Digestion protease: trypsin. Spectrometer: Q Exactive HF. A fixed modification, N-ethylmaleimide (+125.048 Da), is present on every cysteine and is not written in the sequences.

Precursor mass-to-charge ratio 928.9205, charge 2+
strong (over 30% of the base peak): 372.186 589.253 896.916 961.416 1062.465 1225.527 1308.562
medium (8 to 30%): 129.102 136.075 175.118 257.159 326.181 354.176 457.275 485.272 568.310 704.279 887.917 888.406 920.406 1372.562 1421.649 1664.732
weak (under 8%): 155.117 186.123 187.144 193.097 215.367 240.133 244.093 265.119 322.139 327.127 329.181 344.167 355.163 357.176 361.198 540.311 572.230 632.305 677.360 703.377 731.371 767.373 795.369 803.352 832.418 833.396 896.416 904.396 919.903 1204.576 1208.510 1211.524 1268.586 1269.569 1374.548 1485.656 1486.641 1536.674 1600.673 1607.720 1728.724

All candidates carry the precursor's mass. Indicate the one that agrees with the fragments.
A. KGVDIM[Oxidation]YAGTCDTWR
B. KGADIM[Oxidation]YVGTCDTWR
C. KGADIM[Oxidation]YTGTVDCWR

The answer is C. b and y ions with a match: 4 for A, 14 for B and 21 for C.

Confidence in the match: 0.99
Peak assignments: immonium Y (136.075), y1 (175.118), b2 (186.123), b3-17 (240.133), GAD internal (244.093), b3 (257.159), YT internal (265.119), YTG internal (322.139), y2-17 (344.167), b4-18 (354.176), b4-17 (355.163), GADI internal (357.176), y2 (361.198), b4 (372.186), a5 (457.275), b5 (485.272), b6-64 (568.310), y3-17 (572.230), y3 (589.253), b6 (632.305), y4 (704.279), b7-64 (731.371), a7 (767.373), b7 (795.369), y5 (803.352), b8-64 (832.418), b8 (896.416), parent-64^2+ (896.916), y6 (904.396), parent-18^2+ (919.903), parent-17^2+ (920.406), y7 (961.416), y8 (1062.465), b12-64 (1204.576), y9-17 (1208.510), y9 (1225.527), b12 (1268.586), y10-64 (1308.562), y10 (1372.562), y11-64 (1421.649), y11 (1485.656), y12-64 (1536.674), y12 (1600.673), y13-64 (1607.720), y14-64 (1664.732), y14 (1728.724)